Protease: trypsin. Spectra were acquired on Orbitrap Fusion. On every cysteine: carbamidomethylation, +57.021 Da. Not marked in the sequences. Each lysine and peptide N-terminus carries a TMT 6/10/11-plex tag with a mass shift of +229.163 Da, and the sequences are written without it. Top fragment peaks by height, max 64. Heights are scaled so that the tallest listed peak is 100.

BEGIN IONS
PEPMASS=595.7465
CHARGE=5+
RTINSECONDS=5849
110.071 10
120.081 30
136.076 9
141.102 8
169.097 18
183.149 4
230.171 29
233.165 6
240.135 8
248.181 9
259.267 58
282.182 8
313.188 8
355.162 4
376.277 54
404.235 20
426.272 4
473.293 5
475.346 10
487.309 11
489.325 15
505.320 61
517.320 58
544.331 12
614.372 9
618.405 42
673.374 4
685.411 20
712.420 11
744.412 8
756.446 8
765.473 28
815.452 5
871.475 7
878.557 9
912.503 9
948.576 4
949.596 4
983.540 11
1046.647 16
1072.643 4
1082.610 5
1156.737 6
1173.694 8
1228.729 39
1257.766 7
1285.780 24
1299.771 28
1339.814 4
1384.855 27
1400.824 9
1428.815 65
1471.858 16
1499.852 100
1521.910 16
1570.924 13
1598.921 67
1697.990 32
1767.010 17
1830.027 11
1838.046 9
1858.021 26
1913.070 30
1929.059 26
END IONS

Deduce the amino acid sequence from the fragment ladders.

The neutral mass calculated from the precursor m/z 595.7465 and charge 5+ is 2973.696 Da.

y series, read from the C-terminus, beginning at water plus a proton (19.018):
y1 376.277: +357.259 = K(+229.16)
y2 505.320: +129.043 = E
y3 618.405: +113.085 = L/I
y4 765.473: +147.068 = F
y5 878.557: +113.084 = L/I
y6 949.596: +71.039 = A
y7 1046.647: +97.051 = P
Beyond the last y ion, up to the whole peptide (MH+): 1928.06 = unidentified residues

b ladder from the N-terminus, baseline proton = 1.007:
b2 404.235: +403.228 = a mass that would fit S + S, after taking off the terminal +229.16
b3 517.320: +113.085 = L/I
b4 614.372: +97.052 = P
b5 685.411: +71.039 = A
b6 756.446: +71.035 = A
b7 871.475: +115.029 = D
b8 1228.729: +357.254 = K(+229.16)
b9 1299.771: +71.042 = A
b10 1428.815: +129.044 = E
b11 1499.852: +71.037 = A
b12 1598.921: +99.069 = V
b13 1697.990: +99.069 = V
b14 1858.021: +160.031 = C(+57.02)
b15 1929.059: +71.038 = A

So far the sequence reads (403.228 Da)LPAADKAEAVVCAPALFLEK, with masses in place of the unread parts. Read L as L or I.

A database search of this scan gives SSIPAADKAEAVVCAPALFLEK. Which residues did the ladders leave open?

- [+229.1629]-SS: calculated 403.227, observed 403.228
The peptide's calculated mass is 2973.682 Da.

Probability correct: 99%
Marked peaks:
376.277  y1
505.320  y2
618.405  y3
765.473  y4
878.557  y5
949.596  y6
1046.647  y7
404.235  b2
517.320  b3
614.372  b4
685.411  b5
756.446  b6
871.475  b7
1228.729  b8
1299.771  b9
1428.815  b10
1499.852  b11
1598.921  b12
1697.990  b13
1858.021  b14
1929.059  b15
487.309  y2-H2O
489.325  a3
1400.824  a10
1471.858  a11
1570.924  a12
1830.027  a14
141.102  internal PA-CO
169.097  internal PA
240.135  internal PAA
282.182  internal IPA
355.162  internal PAAD
473.293  internal DK
544.331  internal ADK
673.374  internal DKAE
712.420  internal PAADK
120.081  imm. F
230.171  whole tag